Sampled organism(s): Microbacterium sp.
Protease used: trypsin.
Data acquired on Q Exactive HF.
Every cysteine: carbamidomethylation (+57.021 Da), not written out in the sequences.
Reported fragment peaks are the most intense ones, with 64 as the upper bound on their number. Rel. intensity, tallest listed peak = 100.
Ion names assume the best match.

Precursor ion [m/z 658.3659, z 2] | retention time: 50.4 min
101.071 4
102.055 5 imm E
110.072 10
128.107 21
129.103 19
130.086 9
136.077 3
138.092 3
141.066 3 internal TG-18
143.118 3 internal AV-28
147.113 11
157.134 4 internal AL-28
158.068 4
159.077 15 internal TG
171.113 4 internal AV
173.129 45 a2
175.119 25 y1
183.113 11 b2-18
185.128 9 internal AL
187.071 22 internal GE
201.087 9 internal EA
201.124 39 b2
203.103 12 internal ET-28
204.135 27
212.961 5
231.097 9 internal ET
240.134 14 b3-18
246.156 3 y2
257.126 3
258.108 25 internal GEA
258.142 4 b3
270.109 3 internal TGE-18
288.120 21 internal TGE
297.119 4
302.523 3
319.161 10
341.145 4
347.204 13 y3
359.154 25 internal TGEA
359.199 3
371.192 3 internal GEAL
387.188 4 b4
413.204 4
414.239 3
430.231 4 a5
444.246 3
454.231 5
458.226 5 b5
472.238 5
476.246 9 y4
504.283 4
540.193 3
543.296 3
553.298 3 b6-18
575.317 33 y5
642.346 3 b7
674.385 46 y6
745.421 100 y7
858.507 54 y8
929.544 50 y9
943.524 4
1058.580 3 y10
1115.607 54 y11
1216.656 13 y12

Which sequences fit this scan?
VTGEALAVVETAR - near certain, 99%

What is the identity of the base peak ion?
Peak at m/z 745.421, assigned y7: the last 7 residues (AVVETAR), charge 1+.

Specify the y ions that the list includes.
y1, y2, y3, y4, y5, y6, y7, y8, y9, y10, y11 and y12.